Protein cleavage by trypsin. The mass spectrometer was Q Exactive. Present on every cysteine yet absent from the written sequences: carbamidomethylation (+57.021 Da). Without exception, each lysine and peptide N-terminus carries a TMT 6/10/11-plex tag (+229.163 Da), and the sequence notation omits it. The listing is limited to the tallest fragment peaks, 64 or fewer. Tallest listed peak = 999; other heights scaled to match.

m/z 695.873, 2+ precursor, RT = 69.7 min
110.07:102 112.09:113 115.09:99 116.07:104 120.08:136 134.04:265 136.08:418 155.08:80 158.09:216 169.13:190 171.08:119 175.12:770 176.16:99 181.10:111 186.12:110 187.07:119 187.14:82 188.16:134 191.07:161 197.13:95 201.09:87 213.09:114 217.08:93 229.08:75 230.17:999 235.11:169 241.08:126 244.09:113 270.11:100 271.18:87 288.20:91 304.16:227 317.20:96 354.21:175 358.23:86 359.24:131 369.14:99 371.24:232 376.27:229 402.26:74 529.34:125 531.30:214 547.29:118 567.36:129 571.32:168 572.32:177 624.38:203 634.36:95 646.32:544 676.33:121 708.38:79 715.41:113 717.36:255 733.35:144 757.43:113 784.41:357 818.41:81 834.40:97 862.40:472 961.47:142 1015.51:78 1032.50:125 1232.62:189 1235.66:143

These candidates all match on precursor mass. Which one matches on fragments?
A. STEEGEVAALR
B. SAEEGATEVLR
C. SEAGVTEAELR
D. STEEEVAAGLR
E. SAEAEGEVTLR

Result: A, STEEGEVAALR. Number of matched b and y ions: 12 for A, 4 for B, 3 for C, 6 for D and 4 for E.

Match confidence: 99%
Assigned peaks:
112.09	imm(R-NH3)
158.09	y1-NH3
175.12	y1
230.17	intact tag
271.18	y2-NH3
288.20	y2
317.20	b1
359.24	y3
529.34	y5
547.29	b3
676.33	b4
715.41	y7
733.35	b5
834.40	a6
862.40	b6
961.47	b7
1032.50	b8